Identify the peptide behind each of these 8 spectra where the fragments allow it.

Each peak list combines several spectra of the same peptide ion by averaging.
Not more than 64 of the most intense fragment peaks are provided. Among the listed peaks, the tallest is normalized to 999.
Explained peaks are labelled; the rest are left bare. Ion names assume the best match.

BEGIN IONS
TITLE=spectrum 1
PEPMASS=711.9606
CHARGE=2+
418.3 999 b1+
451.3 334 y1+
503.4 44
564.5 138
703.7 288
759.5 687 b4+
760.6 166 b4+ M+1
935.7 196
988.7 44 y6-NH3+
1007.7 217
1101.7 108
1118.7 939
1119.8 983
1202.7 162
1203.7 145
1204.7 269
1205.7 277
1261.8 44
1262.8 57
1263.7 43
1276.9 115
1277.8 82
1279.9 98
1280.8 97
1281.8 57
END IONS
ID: (+304.21)-ILIDVNK(+304.21) (prob. 0.85)
Share of listed intensity explained: 34%
Residues whose order the peaks leave open: L2-D4, V5-N6

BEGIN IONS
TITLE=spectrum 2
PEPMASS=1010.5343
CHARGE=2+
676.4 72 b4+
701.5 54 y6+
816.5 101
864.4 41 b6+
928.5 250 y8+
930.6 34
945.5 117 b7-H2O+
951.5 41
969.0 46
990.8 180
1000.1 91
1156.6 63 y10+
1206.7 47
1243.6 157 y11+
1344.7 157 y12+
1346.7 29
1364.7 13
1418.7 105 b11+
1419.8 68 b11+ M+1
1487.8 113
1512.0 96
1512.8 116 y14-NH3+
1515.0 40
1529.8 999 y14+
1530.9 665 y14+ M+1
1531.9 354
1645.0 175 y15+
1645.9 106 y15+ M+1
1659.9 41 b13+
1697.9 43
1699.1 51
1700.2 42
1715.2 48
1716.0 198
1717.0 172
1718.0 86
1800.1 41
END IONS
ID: (+304.21)-ADGQTSVEINVLQGER (prob. 0.99)
Share of listed intensity explained: 63%
Residues whose order the peaks leave open: G3-Q4, V7-E8, I9-N10, L12-Q13, G14-R16

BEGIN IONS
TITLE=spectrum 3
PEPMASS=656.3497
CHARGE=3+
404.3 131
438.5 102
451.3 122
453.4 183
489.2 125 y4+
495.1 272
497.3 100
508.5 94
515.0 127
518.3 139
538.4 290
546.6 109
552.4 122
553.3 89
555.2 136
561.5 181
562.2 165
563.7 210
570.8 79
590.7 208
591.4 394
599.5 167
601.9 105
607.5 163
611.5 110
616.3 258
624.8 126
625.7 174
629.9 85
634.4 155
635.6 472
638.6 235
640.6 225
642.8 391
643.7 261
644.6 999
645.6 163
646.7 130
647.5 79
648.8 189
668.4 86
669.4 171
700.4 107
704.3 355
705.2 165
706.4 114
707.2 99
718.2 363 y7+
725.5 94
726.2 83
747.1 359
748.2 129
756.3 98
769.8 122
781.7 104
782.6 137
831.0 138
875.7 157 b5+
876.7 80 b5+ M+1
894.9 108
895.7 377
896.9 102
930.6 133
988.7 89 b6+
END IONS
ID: (+304.21)-ELQSIISSSGN(+0.98)GSLNR (prob. 0.85); alternatively (+304.21)-ELQSIISSSGNGSLN(+0.98)R (prob. 0.05)
Localization is not certain.
Share of listed intensity explained: 7%
Residues whose order the peaks leave open: E1-I5, G10-G12, S13-R16

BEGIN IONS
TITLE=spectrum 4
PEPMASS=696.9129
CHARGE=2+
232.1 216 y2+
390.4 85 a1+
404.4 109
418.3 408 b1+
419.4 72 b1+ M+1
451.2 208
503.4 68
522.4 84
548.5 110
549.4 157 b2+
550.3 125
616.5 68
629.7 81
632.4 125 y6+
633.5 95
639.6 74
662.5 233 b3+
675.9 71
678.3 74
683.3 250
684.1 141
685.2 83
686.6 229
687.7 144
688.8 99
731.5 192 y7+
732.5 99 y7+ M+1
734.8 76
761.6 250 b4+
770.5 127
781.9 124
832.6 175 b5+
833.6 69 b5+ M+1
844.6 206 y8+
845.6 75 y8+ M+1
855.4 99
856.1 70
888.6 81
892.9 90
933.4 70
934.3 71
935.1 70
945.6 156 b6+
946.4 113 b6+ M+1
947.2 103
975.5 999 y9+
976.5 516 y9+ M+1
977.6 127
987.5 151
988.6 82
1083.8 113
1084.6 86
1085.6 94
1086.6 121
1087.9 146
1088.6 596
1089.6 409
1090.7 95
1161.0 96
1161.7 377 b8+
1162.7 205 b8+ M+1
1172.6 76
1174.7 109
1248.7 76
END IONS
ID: (+304.21)-IMIVAITDGR (prob. 0.99)
Share of listed intensity explained: 46%
Residues whose order the peaks leave open: T7-D8, G9-R10

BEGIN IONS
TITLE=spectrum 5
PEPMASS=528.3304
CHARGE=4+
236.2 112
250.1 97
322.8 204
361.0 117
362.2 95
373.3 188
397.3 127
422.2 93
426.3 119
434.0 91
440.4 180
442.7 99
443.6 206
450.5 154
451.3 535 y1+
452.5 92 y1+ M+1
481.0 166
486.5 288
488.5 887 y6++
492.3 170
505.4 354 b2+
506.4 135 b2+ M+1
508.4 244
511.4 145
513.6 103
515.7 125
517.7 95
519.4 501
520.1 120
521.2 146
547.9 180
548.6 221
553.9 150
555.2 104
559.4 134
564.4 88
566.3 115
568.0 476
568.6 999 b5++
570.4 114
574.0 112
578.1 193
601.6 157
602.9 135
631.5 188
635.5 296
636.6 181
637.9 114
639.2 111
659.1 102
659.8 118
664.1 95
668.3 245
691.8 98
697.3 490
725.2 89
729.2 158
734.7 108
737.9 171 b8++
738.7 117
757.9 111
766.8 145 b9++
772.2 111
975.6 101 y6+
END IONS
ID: (+304.21)-SLPTK(+304.21)PIEGQK(+304.21) (prob. 0.98)
Share of listed intensity explained: 28%
Residues whose order the peaks leave open: S1-L2, P3-K5, P6-E8

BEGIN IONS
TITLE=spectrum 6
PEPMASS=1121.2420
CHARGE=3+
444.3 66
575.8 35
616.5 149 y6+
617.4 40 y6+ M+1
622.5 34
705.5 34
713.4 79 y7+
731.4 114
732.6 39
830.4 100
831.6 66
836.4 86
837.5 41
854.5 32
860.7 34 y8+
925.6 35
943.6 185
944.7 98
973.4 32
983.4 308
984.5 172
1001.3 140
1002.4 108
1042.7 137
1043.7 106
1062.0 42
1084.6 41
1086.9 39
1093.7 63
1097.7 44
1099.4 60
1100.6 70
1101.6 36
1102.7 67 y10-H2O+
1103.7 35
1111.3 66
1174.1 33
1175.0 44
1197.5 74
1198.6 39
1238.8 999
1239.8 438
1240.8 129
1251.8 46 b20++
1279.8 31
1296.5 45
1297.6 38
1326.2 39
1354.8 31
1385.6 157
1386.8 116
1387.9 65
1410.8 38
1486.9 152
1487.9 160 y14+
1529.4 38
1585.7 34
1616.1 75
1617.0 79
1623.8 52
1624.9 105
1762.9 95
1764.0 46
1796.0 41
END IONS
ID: (+304.21)-Q(-17.03)VVSLC(+57.02)Q(+0.98)APFLLDDPNVGM(+15.99)IFPADAIAR (prob. 0.80); alternatively (+304.21)-Q(-17.03)VVSLC(+57.02)QAPFLLDDPN(+0.98)VGM(+15.99)IFPADAIAR (prob. 0.10)
Localization is not certain.

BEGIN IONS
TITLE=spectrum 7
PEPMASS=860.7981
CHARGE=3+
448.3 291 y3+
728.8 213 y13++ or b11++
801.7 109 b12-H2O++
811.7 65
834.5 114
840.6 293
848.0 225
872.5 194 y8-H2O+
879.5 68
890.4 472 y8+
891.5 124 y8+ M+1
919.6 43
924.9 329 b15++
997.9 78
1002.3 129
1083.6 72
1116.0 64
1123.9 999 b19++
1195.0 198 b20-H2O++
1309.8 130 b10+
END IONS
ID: (+304.21)-SPLPIPTDAIFYAGTGNLLC(+57.02)R (prob. 0.60)

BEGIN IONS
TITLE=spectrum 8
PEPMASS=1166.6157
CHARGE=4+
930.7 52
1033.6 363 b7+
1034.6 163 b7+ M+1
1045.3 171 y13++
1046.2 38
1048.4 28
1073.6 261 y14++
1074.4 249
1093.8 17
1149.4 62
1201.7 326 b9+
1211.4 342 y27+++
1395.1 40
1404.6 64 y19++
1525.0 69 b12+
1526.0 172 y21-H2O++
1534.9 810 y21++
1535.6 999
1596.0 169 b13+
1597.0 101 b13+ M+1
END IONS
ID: (+304.21)-NEPVFAAPAPIIAPYWSEEMGTEAYDEAIEALK(+304.21)K(+304.21) (prob. 0.60)

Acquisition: Biological source: Arabidopsis thaliana. Ion dissociation was performed by CID. Fragment masses are of low resolution, good to about 0.5 m/z.